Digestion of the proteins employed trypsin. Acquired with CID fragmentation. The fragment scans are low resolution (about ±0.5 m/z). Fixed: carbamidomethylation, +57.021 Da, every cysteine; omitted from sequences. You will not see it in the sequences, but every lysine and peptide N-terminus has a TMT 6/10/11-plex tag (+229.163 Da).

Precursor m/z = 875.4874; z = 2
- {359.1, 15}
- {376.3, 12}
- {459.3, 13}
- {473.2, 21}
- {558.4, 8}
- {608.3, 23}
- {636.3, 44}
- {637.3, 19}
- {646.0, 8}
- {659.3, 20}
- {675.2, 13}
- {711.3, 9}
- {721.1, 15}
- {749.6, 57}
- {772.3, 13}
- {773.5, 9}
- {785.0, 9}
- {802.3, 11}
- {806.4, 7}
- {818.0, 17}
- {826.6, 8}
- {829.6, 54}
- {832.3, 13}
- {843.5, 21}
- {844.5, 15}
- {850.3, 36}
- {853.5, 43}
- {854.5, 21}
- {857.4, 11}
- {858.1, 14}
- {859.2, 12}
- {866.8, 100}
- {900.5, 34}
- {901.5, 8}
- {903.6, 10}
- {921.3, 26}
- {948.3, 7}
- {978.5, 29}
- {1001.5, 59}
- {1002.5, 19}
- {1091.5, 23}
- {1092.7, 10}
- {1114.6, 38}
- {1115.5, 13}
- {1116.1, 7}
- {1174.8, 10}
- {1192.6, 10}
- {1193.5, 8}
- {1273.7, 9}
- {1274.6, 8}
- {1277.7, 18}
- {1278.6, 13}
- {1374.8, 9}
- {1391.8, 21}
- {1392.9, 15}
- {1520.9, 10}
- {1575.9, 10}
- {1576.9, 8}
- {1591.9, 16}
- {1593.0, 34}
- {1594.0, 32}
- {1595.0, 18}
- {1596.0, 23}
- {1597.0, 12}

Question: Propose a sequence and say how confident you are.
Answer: ENYLTAGLTVGQVR
Posterior probability: 99%

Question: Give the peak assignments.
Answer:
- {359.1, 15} [b1]
- {376.3, 12} [?]
- {459.3, 13} [y4]
- {473.2, 21} [b2]
- {558.4, 8} [y5]
- {608.3, 23} [a3]
- {636.3, 44} [b3]
- {637.3, 19} [b3 isotope]
- {646.0, 8} [?]
- {659.3, 20} [y6]
- {675.2, 13} [?]
- {711.3, 9} [?]
- {721.1, 15} [?]
- {749.6, 57} [b4]
- {772.3, 13} [y7]
- {773.5, 9} [?]
- {785.0, 9} [?]
- {802.3, 11} [?]
- {806.4, 7} [?]
- {818.0, 17} [?]
- {826.6, 8} [?]
- {829.6, 54} [y8]
- {832.3, 13} [b5-H2O]
- {843.5, 21} [?]
- {844.5, 15} [?]
- {850.3, 36} [b5]
- {853.5, 43} [?]
- {854.5, 21} [?]
- {857.4, 11} [?]
- {858.1, 14} [?]
- {859.2, 12} [?]
- {866.8, 100} [precursor-H2O^2]
- {900.5, 34} [y9]
- {901.5, 8} [y9 isotope]
- {903.6, 10} [?]
- {921.3, 26} [b6]
- {948.3, 7} [?]
- {978.5, 29} [b7]
- {1001.5, 59} [y10]
- {1002.5, 19} [y10 isotope]
- {1091.5, 23} [b8]
- {1092.7, 10} [?]
- {1114.6, 38} [y11]
- {1115.5, 13} [y11 isotope]
- {1116.1, 7} [?]
- {1174.8, 10} [?]
- {1192.6, 10} [b9]
- {1193.5, 8} [b9 isotope]
- {1273.7, 9} [b10-H2O]
- {1274.6, 8} [?]
- {1277.7, 18} [y12]
- {1278.6, 13} [y12 isotope]
- {1374.8, 9} [?]
- {1391.8, 21} [y13]
- {1392.9, 15} [y13 isotope]
- {1520.9, 10} [?]
- {1575.9, 10} [b13]
- {1576.9, 8} [b13 isotope]
- {1591.9, 16} [?]
- {1593.0, 34} [?]
- {1594.0, 32} [?]
- {1595.0, 18} [?]
- {1596.0, 23} [?]
- {1597.0, 12} [?]

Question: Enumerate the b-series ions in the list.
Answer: b1, b2, b3, b4, b5, b6, b7, b8, b9 and b13.

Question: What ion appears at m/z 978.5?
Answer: mz=978.5; ion=b7; description=the first 7 residues (ENYLTAG), charge 1+

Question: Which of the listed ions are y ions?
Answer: y4, y5, y6, y7, y8, y9, y10, y11, y12 and y13.